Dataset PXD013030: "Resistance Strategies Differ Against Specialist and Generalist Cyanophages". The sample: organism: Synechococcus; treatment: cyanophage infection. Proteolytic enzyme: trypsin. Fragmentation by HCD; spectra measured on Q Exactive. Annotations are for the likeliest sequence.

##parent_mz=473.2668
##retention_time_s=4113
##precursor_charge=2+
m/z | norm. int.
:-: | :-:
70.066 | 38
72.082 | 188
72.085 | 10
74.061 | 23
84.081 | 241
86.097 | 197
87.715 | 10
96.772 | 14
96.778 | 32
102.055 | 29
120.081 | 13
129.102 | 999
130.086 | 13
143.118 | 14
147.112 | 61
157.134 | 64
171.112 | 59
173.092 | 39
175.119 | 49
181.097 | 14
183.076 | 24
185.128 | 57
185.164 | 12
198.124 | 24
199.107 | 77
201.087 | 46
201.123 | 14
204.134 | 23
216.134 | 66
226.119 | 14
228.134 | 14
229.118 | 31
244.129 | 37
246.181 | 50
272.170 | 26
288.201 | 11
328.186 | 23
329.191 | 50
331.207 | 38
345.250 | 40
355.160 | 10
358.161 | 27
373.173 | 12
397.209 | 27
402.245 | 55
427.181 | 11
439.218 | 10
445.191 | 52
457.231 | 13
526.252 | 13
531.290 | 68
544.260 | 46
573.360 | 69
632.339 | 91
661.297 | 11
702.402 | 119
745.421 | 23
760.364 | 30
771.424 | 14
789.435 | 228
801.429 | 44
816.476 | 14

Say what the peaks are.
147.112 -> y1, 246.181 -> y2, 345.250 -> y3, 573.360 -> y5, 702.402 -> y6, 789.435 -> y7, 244.129 -> b2, 373.173 -> b3, 130.086 -> y1-NH3, 771.424 -> y7-H2O, 226.119 -> b2-H2O, 355.160 -> b3-H2O, 129.102 -> a1, 216.134 -> a2, 201.123 -> internal-EV-CO, 229.118 -> internal-EV, 328.186 -> internal-VEV, 358.161 -> internal-EVE, 445.191 -> internal-SEVE, 457.231 -> internal-EVEV, 72.082 -> imm V, 84.081 -> imm K-NH3, 102.055 -> imm E

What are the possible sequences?
#1 [Carbamidomethyl]-VSEVEVVK - 85%
#2 another sequence or form - 15%

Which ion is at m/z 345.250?
m/z 345.250 is labelled y3, which refers to the last 3 residues (VVK), charge 1+.